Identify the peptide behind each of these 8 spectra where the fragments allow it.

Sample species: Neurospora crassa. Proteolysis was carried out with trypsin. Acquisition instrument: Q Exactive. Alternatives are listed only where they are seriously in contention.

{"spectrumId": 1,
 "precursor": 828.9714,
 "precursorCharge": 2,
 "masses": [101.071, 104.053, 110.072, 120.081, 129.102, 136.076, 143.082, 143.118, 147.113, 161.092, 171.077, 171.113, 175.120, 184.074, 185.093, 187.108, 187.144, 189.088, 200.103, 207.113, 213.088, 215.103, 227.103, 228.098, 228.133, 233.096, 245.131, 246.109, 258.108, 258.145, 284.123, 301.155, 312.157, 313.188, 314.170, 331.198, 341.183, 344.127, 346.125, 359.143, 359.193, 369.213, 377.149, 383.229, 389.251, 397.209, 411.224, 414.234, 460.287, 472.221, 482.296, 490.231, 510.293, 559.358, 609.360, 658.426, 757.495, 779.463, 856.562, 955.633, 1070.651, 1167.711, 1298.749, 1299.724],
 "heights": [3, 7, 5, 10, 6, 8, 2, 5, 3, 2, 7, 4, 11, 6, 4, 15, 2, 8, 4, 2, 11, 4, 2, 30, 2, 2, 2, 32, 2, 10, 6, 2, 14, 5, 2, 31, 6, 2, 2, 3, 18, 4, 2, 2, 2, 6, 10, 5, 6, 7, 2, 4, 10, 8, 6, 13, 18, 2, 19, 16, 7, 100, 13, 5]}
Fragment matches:
104.053 imm(M)
143.118 internal GL-CO
161.092 a2
171.077 b2-H2O
171.113 internal GL
175.120 y1
185.093 internal PD-CO
187.108 internal DV-CO
189.088 b2
213.088 internal PD
215.103 internal DV
228.098 b3-H2O
245.131 internal LM
246.109 b3
258.145 internal SGL
312.157 internal PDV
314.170 internal DVV
331.198 a4
341.183 b4-H2O
344.127 internal MPD
359.193 b4
389.251 y3
411.224 internal PDVV
460.287 y4
472.221 b5-H2O
490.231 b5
510.293 internal PDVVV
559.358 y5
609.360 internal PDVVVV
658.426 y6
757.495 y7
856.562 y8
955.633 y9
1070.651 y10
1167.711 y11
1298.749 y12
Match: TSGLMPDVVVVVATIR [very high]
Bond coverage: 13 of 15
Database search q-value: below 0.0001
Protein: C-1-tetrahydrofolate synthase, cytoplasmic (NCU03877, V5IKQ3)

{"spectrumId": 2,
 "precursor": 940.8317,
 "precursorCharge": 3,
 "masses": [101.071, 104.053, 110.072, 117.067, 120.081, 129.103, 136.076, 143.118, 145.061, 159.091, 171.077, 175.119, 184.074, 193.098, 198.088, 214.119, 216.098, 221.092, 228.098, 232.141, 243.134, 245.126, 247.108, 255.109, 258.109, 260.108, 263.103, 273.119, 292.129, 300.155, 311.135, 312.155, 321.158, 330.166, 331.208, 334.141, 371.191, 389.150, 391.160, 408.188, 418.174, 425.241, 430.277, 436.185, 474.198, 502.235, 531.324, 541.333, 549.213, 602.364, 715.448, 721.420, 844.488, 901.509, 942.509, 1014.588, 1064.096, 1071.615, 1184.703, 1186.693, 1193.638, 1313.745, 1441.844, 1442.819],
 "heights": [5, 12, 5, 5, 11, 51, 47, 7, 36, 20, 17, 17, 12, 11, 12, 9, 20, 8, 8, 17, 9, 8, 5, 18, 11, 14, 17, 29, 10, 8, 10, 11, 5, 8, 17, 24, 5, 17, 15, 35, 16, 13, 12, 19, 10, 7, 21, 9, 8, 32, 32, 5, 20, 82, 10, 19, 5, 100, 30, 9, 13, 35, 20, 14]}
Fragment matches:
101.071 imm(Q)
104.053 imm(M)
117.067 a2
136.076 imm(Y)
145.061 b2
175.119 y1
193.098 internal GY-CO
198.088 b3-H2O
216.098 b3
221.092 internal GY
232.141 y2
243.134 internal EL
245.126 a4
255.109 b4-H2O
258.109 internal QE
260.108 internal MQ
273.119 b4
292.129 internal AGY
300.155 internal EIG
312.155 internal LDT-H2O
330.166 internal LDT
331.208 y3
371.191 internal QEL
389.150 internal MQE
408.188 a5
418.174 b5-H2O
430.277 y4
436.185 b5
502.235 internal MQEL
531.324 y5
549.213 b6-H2O
602.364 y6
715.448 y7
721.420 y14²⁺
844.488 y8
901.509 y9
1014.588 y10
1071.615 y11
1184.703 y12
1313.745 y13
1441.844 y14
Match: SGAGYMQELLDTIKEIGIGELATVVGR [very high]
Bond coverage: 18 of 26
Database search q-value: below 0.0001
Protein: 2,3-bisphosphoglycerate-independent phosphoglycerate mutase (emp-6, Q7S5B2)

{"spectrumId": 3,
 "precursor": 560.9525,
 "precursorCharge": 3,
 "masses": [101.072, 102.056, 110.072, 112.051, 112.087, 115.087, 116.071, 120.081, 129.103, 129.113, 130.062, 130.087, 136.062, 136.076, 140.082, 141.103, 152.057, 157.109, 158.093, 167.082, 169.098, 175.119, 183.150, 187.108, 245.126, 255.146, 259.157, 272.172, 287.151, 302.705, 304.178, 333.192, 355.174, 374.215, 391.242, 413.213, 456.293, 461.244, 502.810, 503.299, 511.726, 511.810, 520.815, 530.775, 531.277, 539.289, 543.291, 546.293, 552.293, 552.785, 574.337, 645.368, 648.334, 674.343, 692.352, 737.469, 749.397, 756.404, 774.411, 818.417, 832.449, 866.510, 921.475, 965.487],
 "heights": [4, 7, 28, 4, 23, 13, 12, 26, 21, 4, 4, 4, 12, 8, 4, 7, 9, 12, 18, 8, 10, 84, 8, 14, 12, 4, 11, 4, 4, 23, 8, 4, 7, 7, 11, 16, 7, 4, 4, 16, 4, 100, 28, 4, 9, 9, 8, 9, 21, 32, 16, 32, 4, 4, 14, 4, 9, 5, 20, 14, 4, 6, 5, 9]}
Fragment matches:
101.072 imm(Q)
102.056 imm(E)
112.087 imm(R-NH3)
129.113 imm(R)
157.109 y1-H2O
158.093 y1-NH3
175.119 y1
187.108 a2
374.215 y3
574.337 y5
645.368 y6
756.404 y7-H2O
774.411 y7
Match: DVRKS(ph)QLEASIQAR [high]
Bond coverage: 5 of 13
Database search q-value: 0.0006
Protein: Polyadenylate-binding protein, cytoplasmic and nuclear (pabp-1, Q7S6N6)

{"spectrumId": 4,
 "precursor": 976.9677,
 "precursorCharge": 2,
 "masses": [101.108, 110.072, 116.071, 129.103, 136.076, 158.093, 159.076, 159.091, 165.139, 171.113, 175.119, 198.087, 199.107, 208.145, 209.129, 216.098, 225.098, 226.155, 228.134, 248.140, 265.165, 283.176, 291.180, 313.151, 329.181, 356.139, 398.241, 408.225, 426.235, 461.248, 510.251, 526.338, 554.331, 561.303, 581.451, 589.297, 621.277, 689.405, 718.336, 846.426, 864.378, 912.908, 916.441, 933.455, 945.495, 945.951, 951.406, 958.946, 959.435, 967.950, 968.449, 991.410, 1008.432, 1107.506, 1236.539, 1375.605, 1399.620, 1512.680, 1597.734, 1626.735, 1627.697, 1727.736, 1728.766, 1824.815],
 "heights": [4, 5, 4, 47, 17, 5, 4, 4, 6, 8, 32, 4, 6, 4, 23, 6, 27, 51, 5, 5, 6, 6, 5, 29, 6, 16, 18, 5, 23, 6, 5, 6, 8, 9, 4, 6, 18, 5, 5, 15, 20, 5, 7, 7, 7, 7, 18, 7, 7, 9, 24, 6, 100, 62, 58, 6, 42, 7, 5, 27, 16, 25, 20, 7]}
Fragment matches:
101.108 a1
136.076 imm(Y)
158.093 y1-NH3
159.076 internal TG
159.091 imm(W)
171.113 internal GL
175.119 y1
198.087 internal TGG-H2O
199.107 internal PT
208.145 b2-H2O
209.129 b2-NH3
216.098 internal TGG
226.155 b2
228.134 internal GGL
313.151 internal PTGG
329.181 internal TGGL
426.235 internal PTGGL
461.248 y4
526.338 a6
554.331 b6
589.297 internal PTGGLY
621.277 y5
846.426 b8
864.378 y7
912.908 y17²⁺
945.495 b9
951.406 y8
967.950 prec-H2O²⁺
968.449 prec-NH3²⁺
991.410 y9-NH3
1008.432 y9
1107.506 y10
1236.539 y11
1399.620 y12
1512.680 y13
1626.735 y15
1824.815 y17
Match: KPTGGLYEVGSGWC(cam)GQTR [very high]
Bond coverage: 13 of 17
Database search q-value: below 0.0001
Protein: Peroxisomal hydratase-dehydrogenase-epimerase (fox-2, Q01373)

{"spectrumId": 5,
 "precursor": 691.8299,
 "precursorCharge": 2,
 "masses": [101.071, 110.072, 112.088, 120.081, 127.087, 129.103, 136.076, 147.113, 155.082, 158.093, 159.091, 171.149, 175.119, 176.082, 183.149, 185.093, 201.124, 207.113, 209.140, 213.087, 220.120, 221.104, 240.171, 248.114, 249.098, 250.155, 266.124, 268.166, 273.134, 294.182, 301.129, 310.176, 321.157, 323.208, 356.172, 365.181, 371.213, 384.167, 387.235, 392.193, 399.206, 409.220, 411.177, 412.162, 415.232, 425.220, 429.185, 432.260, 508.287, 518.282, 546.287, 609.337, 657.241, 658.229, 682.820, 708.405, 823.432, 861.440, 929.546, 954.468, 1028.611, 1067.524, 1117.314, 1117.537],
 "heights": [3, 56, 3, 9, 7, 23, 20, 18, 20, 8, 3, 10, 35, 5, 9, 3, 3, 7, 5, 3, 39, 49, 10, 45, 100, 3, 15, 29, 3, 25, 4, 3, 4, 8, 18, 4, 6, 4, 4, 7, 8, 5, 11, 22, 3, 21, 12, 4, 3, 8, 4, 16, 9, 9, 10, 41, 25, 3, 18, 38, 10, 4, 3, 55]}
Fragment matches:
101.071 a1
110.072 imm(H)
112.088 imm(R-NH3)
136.076 imm(Y)
158.093 y1-NH3
175.119 y1
201.124 internal VT
248.114 b2-H2O
249.098 b2-NH3
266.124 b2
273.134 internal HY-CO
301.129 internal HY
321.157 y2-NH3
392.193 y3-NH3
409.220 y3
411.177 b3-H2O
412.162 b3-NH3
429.185 b3
508.287 y4
609.337 y5
657.241 b5-H2O
658.229 b5-NH3
682.820 prec-H2O²⁺
708.405 y6
823.432 y7
954.468 y8
1117.537 y9
Match: QHYMDVTVAYR [very high]
Bond coverage: 8 of 10
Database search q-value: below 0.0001
Protein: Formamidase (NCU02361, V5IMK5)

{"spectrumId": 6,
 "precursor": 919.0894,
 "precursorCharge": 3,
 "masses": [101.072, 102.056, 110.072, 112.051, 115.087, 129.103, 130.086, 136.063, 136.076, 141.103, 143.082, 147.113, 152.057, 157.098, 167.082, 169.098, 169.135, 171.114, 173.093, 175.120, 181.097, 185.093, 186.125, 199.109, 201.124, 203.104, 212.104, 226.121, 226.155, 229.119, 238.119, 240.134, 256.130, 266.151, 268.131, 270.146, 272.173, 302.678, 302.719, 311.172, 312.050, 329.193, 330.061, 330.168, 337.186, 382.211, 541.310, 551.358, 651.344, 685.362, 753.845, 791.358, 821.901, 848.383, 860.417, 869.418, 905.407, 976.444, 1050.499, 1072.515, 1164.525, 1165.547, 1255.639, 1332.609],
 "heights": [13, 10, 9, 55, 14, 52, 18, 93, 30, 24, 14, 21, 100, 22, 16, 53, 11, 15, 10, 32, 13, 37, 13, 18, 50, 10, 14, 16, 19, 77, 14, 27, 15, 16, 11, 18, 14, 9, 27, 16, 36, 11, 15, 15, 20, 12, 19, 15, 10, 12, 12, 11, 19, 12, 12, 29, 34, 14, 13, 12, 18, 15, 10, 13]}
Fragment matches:
102.056 imm(E)
129.103 y1-H2O
130.086 y1-NH3
136.076 imm(Y)
147.113 y1
199.109 y3²⁺
201.124 a2
229.119 b2
238.119 internal PAS-H2O
256.130 internal PAS
330.168 b3
541.310 internal PSISR
791.358 y7
848.383 y8
905.407 y9
976.444 y10
1072.515 y22-H3PO4²⁺
1164.525 y12
1332.609 y14
Match: VETPSPSISRTST(ph)PASTAGGGSYSSYK [very low]; else VETPS(ph)PSISRTSTPASTAGGGSYSSYK [very low]; else VETPSPS(ph)ISRTSTPASTAGGGSYSSYK [very low]; else VETPSPSISRTS(ph)TPASTAGGGSYSSYK [very low]

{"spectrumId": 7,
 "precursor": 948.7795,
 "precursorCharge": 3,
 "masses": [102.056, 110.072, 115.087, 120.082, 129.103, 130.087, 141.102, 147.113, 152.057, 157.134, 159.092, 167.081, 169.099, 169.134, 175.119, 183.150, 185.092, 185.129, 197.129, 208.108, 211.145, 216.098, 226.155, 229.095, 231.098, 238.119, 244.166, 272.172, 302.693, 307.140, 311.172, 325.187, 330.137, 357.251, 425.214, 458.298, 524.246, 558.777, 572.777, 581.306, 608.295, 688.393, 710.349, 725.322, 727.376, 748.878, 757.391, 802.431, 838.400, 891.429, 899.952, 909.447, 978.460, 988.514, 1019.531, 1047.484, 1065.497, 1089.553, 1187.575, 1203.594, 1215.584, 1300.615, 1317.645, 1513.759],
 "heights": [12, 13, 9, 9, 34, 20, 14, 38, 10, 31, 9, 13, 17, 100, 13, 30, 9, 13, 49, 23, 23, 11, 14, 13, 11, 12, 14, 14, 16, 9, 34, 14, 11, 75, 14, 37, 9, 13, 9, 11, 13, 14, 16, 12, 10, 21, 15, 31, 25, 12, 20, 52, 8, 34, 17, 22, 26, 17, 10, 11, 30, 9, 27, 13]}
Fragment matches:
102.056 imm(E)
110.072 imm(H)
129.103 y1-H2O
130.087 y1-NH3
141.102 internal PA-CO
147.113 y1
157.134 a2
159.092 imm(W)
169.099 internal PA
169.134 internal PV-CO
183.150 internal PI-CO
185.129 b2
197.129 internal PV
211.145 internal PI
216.098 internal NT
229.095 internal NN
231.098 internal TE
311.172 internal PVN
325.187 b4-H2O
357.251 y3
425.214 internal PVNN
458.298 y4
581.306 b6
688.393 y6
710.349 b7
748.878 y13-NH3²⁺
757.391 y13²⁺
802.431 y7
838.400 b8
891.429 b9-H2O
909.447 b9
978.460 b10-H2O
988.514 y8
1065.497 b11-H3PO4
1089.553 y9
1203.594 y10
1300.615 y11-NH3
1317.645 y11
1513.759 y13
Match: ALGTTHEQASS(ph)PAPVNNTWNTETPIK [moderate]; else ALGTTHEQAS(ph)SPAPVNNTWNTETPIK [very low]
Protein: RanBD1 domain-containing protein (NCU06644, Q1K6W4)

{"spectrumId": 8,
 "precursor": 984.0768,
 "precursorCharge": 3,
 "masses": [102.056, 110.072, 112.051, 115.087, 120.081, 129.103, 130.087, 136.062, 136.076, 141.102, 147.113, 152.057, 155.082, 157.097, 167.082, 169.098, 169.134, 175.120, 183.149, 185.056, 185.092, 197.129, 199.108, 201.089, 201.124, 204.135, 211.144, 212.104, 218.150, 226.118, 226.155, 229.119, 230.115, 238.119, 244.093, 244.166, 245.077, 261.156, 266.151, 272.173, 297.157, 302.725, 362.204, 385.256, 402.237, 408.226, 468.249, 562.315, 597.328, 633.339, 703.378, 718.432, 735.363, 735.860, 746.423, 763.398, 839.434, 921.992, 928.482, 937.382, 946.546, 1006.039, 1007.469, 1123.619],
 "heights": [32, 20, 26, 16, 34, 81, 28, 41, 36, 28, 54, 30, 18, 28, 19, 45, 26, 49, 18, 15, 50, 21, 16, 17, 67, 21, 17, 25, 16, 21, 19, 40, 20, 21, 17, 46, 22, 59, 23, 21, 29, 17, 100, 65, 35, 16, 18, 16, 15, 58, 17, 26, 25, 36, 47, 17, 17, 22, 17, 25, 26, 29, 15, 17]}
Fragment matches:
102.056 imm(E)
120.081 imm(F)
129.103 y1-H2O
130.087 y1-NH3
147.113 y1
201.124 a2
204.135 y2
229.119 b2
261.156 y3
362.204 y4
562.315 y6
633.339 b5
718.432 a6
746.423 b6
763.398 y8
1007.469 y10
Match: VETFRIPT(ph)NEDSDDDEDENSSITGGK [low]; else VETFRIPTNEDS(ph)DDDEDENSSITGGK [low]
Protein: WD repeat-containing protein jip5 (jip5, Q7S4F7)